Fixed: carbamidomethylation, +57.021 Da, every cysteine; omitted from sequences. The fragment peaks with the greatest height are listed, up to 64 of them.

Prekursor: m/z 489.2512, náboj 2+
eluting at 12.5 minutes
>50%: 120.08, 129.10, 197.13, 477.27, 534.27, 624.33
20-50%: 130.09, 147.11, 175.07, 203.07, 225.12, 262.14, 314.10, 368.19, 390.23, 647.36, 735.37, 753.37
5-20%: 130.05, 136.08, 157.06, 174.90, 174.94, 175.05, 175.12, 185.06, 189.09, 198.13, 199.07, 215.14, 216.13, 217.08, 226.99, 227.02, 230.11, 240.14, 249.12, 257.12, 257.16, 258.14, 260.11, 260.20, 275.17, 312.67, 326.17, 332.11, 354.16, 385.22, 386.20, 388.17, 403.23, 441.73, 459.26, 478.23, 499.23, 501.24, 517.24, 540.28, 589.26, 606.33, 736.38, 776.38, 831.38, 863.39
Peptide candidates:
1. [-18.0106]-ELEFSKDK	medium, 75%
2. something unlisted	very low, 25%
Precursor neutral mass: 976.488 Da
Peak labels:
120.08 imm. F
129.10 y1-H2O
130.09 y1-NH3
147.11 y1
197.13 a2
216.13 SK internal
225.12 b2
262.14 y2
312.67 y5++
326.17 a3
354.16 b3
368.19 y6-H2O++
390.23 y3
477.27 y4
478.23 FSKD internal
606.33 y5-H2O
624.33 y5
735.37 y6-H2O
753.37 y6
831.38 b7

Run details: Biological source: Homo sapiens. Sample conditions: treatment: bait: KAT6A-P300 fusion. The peptides come from proteins digested with trypsin. Peptides were fragmented with HCD and the spectra were recorded on Orbitrap Exploris 480.